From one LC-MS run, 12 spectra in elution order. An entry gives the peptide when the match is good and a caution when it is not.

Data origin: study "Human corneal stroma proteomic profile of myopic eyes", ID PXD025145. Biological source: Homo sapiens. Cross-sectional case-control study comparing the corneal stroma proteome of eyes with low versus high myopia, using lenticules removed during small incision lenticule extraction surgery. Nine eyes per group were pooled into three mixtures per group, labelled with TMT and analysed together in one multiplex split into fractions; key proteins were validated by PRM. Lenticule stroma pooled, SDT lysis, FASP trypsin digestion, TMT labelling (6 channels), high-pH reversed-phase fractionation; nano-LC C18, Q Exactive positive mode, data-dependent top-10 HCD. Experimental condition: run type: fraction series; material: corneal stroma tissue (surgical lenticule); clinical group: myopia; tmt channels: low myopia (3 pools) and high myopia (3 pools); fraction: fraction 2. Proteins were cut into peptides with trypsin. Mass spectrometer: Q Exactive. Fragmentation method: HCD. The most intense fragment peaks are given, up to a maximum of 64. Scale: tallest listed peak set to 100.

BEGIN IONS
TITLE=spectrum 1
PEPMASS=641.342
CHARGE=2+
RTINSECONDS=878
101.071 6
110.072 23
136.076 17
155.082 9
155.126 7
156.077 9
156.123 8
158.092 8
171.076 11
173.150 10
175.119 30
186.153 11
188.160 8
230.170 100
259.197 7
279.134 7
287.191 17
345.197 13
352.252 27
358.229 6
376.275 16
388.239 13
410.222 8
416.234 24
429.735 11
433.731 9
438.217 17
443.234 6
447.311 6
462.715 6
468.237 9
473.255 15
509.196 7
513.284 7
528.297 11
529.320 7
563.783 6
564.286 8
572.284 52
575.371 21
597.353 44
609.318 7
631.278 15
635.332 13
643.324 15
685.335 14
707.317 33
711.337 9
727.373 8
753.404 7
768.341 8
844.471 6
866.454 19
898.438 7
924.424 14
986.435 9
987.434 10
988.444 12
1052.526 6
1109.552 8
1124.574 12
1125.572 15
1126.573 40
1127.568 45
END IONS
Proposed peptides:
1) (+229.16)-GEPGDAGAK(+229.16), carrying a sodium ion in place of a proton (+21.982 Da) at an undetermined site [90%]
Peak identities: 230.170 = cleaved tag, 259.197 = a1, 287.191 = b1, 376.275 = y1, 388.239 = a2, 416.234 = b2, 433.731 = y7^2, 447.311 = y2, 513.284 = b3, 575.371 = y4, 707.317 = b5, 866.454 = y7

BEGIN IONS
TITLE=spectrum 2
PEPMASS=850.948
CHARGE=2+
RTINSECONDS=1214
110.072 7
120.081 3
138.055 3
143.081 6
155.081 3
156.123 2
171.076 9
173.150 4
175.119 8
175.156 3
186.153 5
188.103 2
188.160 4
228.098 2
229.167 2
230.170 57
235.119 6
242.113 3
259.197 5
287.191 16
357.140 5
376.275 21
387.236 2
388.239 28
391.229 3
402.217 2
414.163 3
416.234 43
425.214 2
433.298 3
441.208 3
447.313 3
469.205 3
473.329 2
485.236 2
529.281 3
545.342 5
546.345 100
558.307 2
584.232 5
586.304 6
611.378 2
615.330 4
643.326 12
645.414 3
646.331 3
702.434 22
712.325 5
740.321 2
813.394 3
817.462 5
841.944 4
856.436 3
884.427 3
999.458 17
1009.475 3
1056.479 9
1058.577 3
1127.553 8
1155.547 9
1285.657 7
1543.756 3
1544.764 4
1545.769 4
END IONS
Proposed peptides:
1) (+229.16)-GEP(+15.99)GGP(+15.99)GADGVP(+15.99)GK(+229.16) [75%]
Peak identities: 143.081 = int P(+15.99)G-CO, 171.076 = int P(+15.99)G, 228.098 = int P(+15.99)GG, 230.170 = cleaved tag, 242.113 = int P(+15.99)GA, 259.197 = a1, 287.191 = b1, 357.140 = int EP(+15.99)GG, 376.275 = y1, 388.239 = a2, 414.163 = int P(+15.99)GADG, 416.234 = b2, 433.298 = y2, 469.205 = int P(+15.99)GGP(+15.99)GA, 529.281 = b3, 546.345 = y3, 558.307 = a4, 586.304 = b4, 615.330 = a5, 643.326 = b5, 645.414 = y4, 702.434 = y5, 813.394 = b7, 817.462 = y6, 841.944 = prec-H2O^2, 856.436 = a8, 884.427 = b8, 999.458 = b9, 1056.479 = b10, 1058.577 = y9, 1127.553 = a11, 1155.547 = b11, 1285.657 = y12

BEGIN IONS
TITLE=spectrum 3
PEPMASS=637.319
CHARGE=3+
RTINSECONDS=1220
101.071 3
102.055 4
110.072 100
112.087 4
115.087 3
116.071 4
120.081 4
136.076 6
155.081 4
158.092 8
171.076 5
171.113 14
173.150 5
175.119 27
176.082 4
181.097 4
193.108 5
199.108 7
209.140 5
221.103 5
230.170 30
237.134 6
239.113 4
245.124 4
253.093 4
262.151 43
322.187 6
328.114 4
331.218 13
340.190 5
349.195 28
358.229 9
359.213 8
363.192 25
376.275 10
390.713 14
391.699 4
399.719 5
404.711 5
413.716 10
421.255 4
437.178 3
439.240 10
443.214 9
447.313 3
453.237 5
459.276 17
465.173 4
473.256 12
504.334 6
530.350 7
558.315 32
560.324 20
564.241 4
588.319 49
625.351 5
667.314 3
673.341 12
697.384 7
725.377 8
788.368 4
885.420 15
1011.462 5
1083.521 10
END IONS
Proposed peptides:
1) (+229.16)-TQEHTPTPDDHVFR selected as M+1 [99%]
Modifications: a TMT 6/10/11-plex tag on the N-terminus | Explained intensity: 69% | Order taken from the database: P6-T7
Peak identities: 101.071 = Q immonium, 102.055 = E immonium, 110.072 = H immonium, 112.087 = R-NH3 immonium, 120.081 = F immonium, 158.092 = y1-NH3, 171.113 = int TP-CO, 175.119 = y1, 181.097 = int TP-H2O, 199.108 = int TP, 209.140 = int HV-CO, 221.103 = int HT-H2O, 230.170 = cleaved tag, 237.134 = int HV, 239.113 = int HT, 253.093 = int DH, 322.187 = y2, 328.114 = int PDD, 331.218 = b1, 363.192 = b4^2, 404.711 = b5-H2O^2, 413.716 = b5^2, 421.255 = y3, 443.214 = y7^2, 453.237 = b6-H2O^2, 459.276 = b2, 465.173 = int PDDH, 558.315 = y4, 560.324 = a3, 564.241 = int PDDHV, 588.319 = b3, 667.314 = b10-H2O^2, 673.341 = y5, 697.384 = a4, 725.377 = b4, 788.368 = y6, 885.420 = y7, 1083.521 = y9

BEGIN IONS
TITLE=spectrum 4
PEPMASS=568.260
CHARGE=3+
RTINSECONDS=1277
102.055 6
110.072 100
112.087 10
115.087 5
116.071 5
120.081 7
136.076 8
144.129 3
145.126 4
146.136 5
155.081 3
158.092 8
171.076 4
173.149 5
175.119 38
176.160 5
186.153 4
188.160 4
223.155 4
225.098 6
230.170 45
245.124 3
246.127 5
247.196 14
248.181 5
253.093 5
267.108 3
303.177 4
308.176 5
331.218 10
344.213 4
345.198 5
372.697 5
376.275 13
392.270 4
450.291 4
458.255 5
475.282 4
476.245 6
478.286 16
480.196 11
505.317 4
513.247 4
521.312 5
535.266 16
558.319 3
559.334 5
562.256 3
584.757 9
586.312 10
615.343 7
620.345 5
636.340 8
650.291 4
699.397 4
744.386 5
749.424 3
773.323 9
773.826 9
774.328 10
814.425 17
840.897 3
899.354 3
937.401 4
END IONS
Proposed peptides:
1) (+229.16)-TFHEASEDC(+57.02)ISR with a sodium ion in place of a proton (+21.982 Da); the site is not settled [90%]
Peak identities: 102.055 = E immonium, 110.072 = H immonium, 112.087 = R-NH3 immonium, 120.081 = F immonium, 158.092 = y1-NH3, 175.119 = y1, 230.170 = cleaved tag, 245.124 = y2-NH3, 267.108 = int HE, 308.176 = b3^2, 331.218 = b1, 372.697 = b4^2, 450.291 = a2, 478.286 = b2, 480.196 = y8^2, 535.266 = y4, 562.256 = prec-H2O^3, 584.757 = b8^2, 615.343 = b3, 650.291 = y5, 744.386 = b4

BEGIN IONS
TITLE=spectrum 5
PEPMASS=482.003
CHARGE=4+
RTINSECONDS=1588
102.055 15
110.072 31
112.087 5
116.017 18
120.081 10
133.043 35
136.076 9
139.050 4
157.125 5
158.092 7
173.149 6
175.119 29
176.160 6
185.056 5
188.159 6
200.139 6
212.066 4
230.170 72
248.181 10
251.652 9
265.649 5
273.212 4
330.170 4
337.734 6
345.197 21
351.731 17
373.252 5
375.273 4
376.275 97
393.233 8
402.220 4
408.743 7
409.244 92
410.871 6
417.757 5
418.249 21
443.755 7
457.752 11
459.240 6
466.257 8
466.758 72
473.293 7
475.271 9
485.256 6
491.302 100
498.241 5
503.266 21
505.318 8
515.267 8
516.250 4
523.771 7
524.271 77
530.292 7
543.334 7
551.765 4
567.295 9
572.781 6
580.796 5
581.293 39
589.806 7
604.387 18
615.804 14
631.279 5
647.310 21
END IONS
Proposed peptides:
1) (+229.16)-DK(+229.16)DN(+0.98)DNC(+57.02)LDK(+229.16) [95%]
2) (+229.16)-DK(+229.16)DNDN(+0.98)C(+57.02)LDK(+229.16) [5%]
Positional isomers that this scan does not fully resolve.
Modifications: a TMT 6/10/11-plex tag on the N-terminus, a TMT 6/10/11-plex tag on K2, deamidation on N4, carbamidomethylation on C7 and a TMT 6/10/11-plex tag on K10 | Explained intensity: 61% | Order taken from the database: none
Peak identities (top candidate): 133.043 = C(cam) immonium, 230.170 = cleaved tag, 345.197 = b1, 351.731 = b2^2, 376.275 = y1, 409.244 = b3^2, 457.752 = b4-H2O^2, 466.758 = b4^2, 473.293 = y2-H2O, 491.302 = y2, 515.267 = b5-H2O^2, 524.271 = b5^2, 572.781 = b6-NH3^2, 581.293 = b6^2, 604.387 = y3

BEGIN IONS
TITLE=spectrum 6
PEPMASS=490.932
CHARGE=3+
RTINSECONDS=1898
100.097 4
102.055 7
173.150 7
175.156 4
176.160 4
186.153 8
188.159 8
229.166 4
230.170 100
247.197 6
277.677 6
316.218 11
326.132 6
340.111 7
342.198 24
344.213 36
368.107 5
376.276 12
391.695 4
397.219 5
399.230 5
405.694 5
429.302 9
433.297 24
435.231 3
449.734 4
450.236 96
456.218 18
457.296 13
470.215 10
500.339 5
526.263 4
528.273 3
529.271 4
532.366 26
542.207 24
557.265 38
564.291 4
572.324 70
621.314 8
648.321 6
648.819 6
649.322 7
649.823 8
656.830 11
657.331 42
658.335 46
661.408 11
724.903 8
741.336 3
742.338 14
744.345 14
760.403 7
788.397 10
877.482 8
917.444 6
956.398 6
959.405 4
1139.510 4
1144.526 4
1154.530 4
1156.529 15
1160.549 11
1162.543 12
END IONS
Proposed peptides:
1) (+229.16)-NIDSEEVGK(+229.16), carrying a sodium ion in place of a proton (+21.982 Da) at an undetermined site [90%]
Peak identities: 102.055 = E immonium, 230.170 = cleaved tag, 316.218 = a1, 342.198 = y4^2, 344.213 = b1, 368.107 = int SEE(+21.98), 376.276 = y1, 429.302 = a2, 433.297 = y2, 450.236 = y6^2, 457.296 = b2, 532.366 = y3, 564.291 = y8^2, 572.324 = b3, 760.403 = a5, 788.397 = b5

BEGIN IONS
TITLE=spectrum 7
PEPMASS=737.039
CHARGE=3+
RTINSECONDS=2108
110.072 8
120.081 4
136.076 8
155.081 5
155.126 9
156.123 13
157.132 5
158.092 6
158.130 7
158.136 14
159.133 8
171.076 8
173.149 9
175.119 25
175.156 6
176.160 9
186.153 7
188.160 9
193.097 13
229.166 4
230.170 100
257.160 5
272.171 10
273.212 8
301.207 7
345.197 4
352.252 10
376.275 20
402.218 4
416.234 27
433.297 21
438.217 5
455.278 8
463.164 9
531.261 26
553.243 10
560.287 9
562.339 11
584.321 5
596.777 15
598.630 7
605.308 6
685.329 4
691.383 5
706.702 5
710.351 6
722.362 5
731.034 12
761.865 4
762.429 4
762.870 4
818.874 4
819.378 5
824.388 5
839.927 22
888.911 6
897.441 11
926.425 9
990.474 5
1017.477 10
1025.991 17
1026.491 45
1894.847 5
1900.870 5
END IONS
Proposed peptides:
1) (+229.16)-ADDK(+229.16)ETC(+57.02)FAEEGK(+229.16) with a sodium ion in place of a proton (+21.982 Da) (unlocalised) [90%]
Peak identities: 120.081 = F immonium, 230.170 = cleaved tag, 273.212 = a1, 301.207 = b1, 376.275 = y1, 416.234 = b2, 433.297 = y2, 531.261 = b3, 560.287 = y10^3, 562.339 = y3, 598.630 = y11^3, 691.383 = y4, 731.034 = prec-H2O^3, 824.388 = b10^2, 839.927 = y10^2, 888.911 = b11^2, 897.441 = y11^2

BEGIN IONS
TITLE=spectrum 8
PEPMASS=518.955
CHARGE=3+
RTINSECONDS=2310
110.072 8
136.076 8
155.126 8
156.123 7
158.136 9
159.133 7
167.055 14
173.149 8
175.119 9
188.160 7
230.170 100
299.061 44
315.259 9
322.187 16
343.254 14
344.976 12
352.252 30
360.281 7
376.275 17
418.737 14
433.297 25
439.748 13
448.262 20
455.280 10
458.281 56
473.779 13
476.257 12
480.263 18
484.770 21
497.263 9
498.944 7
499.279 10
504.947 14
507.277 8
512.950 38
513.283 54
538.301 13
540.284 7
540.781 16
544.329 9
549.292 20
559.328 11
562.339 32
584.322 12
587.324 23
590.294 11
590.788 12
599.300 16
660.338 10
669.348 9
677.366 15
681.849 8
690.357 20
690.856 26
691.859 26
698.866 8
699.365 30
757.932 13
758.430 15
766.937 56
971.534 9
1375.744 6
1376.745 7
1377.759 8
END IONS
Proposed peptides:
1) (+229.16)-LDELRDEGK(+229.16) with a sodium ion in place of a proton (+21.982 Da); the site is not settled [90%]
Peak identities: 230.170 = cleaved tag, 315.259 = a1, 343.254 = b1, 376.275 = y1, 433.297 = y2, 439.748 = b5^2, 458.281 = b2, 473.779 = y6^2, 497.263 = b6^2, 512.950 = prec-H2O^3, 513.283 = prec-NH3^3, 540.284 = y7-H2O^2, 540.781 = y7-NH3^2, 544.329 = y3-H2O, 549.292 = y7^2, 562.339 = y3, 590.294 = b8^2, 660.338 = y4-NH3, 677.366 = y4

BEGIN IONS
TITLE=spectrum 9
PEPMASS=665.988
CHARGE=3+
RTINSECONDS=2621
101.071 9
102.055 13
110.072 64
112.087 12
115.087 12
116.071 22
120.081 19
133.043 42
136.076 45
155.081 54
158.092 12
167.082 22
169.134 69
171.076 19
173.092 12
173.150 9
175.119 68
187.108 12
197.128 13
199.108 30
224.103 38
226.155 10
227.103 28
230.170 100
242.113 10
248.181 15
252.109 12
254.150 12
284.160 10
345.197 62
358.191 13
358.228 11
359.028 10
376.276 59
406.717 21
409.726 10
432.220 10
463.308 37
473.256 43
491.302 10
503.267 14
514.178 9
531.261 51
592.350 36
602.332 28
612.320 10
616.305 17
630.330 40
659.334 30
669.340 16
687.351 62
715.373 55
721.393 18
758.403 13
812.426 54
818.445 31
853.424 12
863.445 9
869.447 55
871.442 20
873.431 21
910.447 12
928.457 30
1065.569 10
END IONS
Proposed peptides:
1) (+229.16)-QDWVDSGC(+57.02)PEESK(+229.16) selected as M+1 [99%]
Modifications: a TMT 6/10/11-plex tag on the N-terminus, carbamidomethylation on C8 and a TMT 6/10/11-plex tag on K13 | Explained intensity: 27% | Order taken from the database: S6-C8
Peak identities: 101.071 = Q immonium, 102.055 = E immonium, 133.043 = C(cam) immonium, 230.170 = cleaved tag, 358.228 = b1, 376.276 = y1, 409.726 = y5^2, 463.308 = y2, 473.256 = b2, 592.350 = y3, 659.334 = b3, 721.393 = y4, 758.403 = b4, 818.445 = y5, 873.431 = b5

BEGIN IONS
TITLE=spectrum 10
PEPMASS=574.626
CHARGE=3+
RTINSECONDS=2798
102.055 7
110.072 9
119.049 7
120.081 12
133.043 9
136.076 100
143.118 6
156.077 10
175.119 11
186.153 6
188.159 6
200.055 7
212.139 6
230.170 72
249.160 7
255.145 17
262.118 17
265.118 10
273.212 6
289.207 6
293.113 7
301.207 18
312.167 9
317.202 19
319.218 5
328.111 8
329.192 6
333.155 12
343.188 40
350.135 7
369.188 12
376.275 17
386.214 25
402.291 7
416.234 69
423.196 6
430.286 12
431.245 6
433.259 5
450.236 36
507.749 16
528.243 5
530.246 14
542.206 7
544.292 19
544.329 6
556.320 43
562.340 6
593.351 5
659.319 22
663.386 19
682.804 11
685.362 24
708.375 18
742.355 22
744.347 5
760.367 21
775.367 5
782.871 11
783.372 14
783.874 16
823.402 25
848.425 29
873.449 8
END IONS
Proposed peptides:
1) (+229.16)-SLYDDVDTGEK(+229.16) and a sodium ion in place of a proton (+21.982 Da), position not fixed by the fragments [90%]
Peak identities: 102.055 = E immonium, 136.076 = Y immonium, 230.170 = cleaved tag, 289.207 = a1, 317.202 = b1, 376.275 = y1, 402.291 = a2, 430.286 = b2, 450.236 = y6^2, 507.749 = y7^2, 544.329 = y3-H2O, 562.340 = y3, 593.351 = b3, 663.386 = y4, 708.375 = b4, 783.372 = y5-NH3, 823.402 = b5

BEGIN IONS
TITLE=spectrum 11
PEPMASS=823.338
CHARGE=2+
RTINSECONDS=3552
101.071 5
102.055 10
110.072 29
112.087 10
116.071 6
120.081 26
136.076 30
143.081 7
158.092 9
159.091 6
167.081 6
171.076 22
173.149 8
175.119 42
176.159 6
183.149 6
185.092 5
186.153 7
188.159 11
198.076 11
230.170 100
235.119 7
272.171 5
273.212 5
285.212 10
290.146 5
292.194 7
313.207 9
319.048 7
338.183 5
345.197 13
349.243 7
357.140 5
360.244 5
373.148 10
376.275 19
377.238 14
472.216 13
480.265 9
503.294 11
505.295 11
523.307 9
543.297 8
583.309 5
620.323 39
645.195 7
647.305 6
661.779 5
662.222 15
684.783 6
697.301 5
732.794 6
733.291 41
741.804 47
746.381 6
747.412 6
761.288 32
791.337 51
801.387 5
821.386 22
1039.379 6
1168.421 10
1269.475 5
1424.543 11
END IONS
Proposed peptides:
1) (+229.16)-M(+15.99)TEYDC(+57.02)EFANV + a sodium ion in place of a proton (+21.982 Da) (site open) [25%]
Peak identities: 102.055 = E immonium, 120.081 = F immonium, 136.076 = Y immonium, 230.170 = cleaved tag, 543.297 = b3-CH4SO, 761.288 = y6, 791.337 = prec-CH4SO^2, 821.386 = b5-CH4SO, 1039.379 = y8, 1168.421 = y9, 1269.475 = y10

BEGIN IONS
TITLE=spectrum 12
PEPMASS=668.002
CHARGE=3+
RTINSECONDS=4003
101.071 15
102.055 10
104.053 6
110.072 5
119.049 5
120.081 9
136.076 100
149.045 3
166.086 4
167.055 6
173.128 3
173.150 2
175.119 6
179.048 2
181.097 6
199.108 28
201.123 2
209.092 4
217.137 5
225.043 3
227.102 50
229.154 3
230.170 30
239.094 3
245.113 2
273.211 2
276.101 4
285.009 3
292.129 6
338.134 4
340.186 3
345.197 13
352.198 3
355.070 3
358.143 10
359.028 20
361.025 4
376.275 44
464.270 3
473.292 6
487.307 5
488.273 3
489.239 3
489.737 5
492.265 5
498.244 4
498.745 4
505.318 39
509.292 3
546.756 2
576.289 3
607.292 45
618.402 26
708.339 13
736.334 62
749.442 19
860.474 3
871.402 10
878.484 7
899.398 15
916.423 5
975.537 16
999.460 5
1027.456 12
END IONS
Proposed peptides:
1) (+229.16)-DFDEYQPEMLEK(+229.16) [99%]
Modifications: a TMT 6/10/11-plex tag on the N-terminus and a TMT 6/10/11-plex tag on K12 | Explained intensity: 81% | Termini: one end was not made by the enzyme | Order taken from the database: none
Peak identities: 101.071 = Q immonium, 102.055 = E immonium, 104.053 = M immonium, 120.081 = F immonium, 136.076 = Y immonium, 199.108 = int PE-CO, 209.092 = int PE-H2O, 227.102 = int PE, 230.170 = cleaved tag, 292.129 = int YQ, 345.197 = b1, 358.143 = int PEM, 376.275 = y1, 464.270 = a2, 487.307 = y2-H2O, 488.273 = y6^2, 492.265 = b2, 505.318 = y2, 607.292 = b3, 618.402 = y3, 708.339 = a4, 736.334 = b4, 749.442 = y4, 860.474 = y5-H2O, 871.402 = a5, 878.484 = y5, 899.398 = b5, 975.537 = y6, 999.460 = a6, 1027.456 = b6